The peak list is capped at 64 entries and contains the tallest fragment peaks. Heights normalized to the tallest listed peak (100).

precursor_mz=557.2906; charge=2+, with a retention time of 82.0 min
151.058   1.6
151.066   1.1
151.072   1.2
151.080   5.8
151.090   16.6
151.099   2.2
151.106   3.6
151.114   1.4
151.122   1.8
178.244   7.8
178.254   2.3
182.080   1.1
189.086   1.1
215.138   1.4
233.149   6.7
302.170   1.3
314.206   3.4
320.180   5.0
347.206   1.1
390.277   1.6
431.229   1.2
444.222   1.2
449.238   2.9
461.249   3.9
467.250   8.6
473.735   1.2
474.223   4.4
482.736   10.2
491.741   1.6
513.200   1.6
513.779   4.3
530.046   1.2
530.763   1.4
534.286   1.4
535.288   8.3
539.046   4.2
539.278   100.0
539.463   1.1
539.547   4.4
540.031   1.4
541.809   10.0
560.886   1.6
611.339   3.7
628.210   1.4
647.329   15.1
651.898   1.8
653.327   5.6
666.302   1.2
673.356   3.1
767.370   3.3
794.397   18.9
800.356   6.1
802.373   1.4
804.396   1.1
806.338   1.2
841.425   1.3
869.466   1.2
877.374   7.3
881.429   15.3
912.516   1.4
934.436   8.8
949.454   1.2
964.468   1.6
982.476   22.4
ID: KAFNWFSTL
Confidence: very strong
Chemical formula: C55H76N12O13
Theoretical neutral mass: 1112.5655 Da
Share of listed intensity explained: 34%
Bonds covered: 6 of 8
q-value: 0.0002
Precursor neutral mass: 1112.567 Da
Ion assignments:
| m/z | ion |
|---|---|
| 982.476 | b8 |
| 794.397 | b6 |
| 881.429 | b7 |
| 647.329 | b5 |
| 482.736 | b8-H2O^2+ |
| 467.250 | y4 |
| 233.149 | y2 |
| 653.327 | y5 |
| 320.180 | y3 |
| 461.249 | b4 |
| 767.370 | y6 |
| 449.238 | y4-H2O |
| 491.741 | b8^2+ |
| 964.468 | b8-H2O |
| 215.138 | y2-H2O |
| 302.170 | y3-H2O |
| 444.222 | b4-NH3 |
| 347.206 | b3 |

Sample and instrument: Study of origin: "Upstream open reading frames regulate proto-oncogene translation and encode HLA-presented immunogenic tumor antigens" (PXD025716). The biological material was derived from Homo sapiens. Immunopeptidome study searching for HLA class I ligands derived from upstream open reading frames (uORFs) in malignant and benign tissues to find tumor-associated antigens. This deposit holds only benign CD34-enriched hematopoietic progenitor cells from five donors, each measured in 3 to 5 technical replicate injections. Conditions of this sample: material: CD34-enriched hematopoietic progenitor cells from mobilized blood; clinical group: benign (no hematological malignancy); extract: HLA class I peptides (W6/32 immunoaffinity); method: nano-LC-MS/MS, Orbitrap Fusion Lumos, CID, positive. Note that the peptides were measured with no protease digestion. Fragmentation was carried out by CID.